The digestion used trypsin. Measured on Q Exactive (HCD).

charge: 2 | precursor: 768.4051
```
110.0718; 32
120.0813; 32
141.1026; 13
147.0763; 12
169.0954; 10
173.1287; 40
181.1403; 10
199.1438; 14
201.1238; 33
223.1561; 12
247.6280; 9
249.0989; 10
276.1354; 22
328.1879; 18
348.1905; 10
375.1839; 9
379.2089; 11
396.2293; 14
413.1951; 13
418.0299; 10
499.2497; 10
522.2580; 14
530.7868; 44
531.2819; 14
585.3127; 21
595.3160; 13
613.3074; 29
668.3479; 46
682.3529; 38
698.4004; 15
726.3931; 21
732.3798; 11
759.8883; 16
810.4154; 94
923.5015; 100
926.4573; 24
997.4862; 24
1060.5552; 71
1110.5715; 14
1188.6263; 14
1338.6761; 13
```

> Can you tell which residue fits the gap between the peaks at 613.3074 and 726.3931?
The residue mass of leucine or isoleucine (L/I) is 113.0841, which matches the gap of 113.0857.

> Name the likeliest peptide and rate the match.
SIFQHIQSAQSQR(+6.02) (99%)

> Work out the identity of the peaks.
110.07 H immonium; 120.08 F immonium; 173.13 a2; 181.14 y1; 201.12 b2; 276.14 internal FQ; 348.19 b3; 379.21 y3-NH3; 396.23 y3; 413.20 internal FQH; 530.79 y9++; 585.31 a5; 595.32 y5; 613.31 b5; 668.35 y11++; 682.35 y6; 698.40 a6; 726.39 b6; 759.89 precursor-NH3++; 810.42 y7; 923.50 y8; 1060.56 y9; 1188.63 y10

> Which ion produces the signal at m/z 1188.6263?
m/z 1188.6263 is due to y10, that is, the last 10 residues (QHIQSAQSQR), charge 1+.

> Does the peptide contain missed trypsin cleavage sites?
No site was missed.

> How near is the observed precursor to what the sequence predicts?
The m/z calculates to 768.4047, so the error is +0.6 ppm.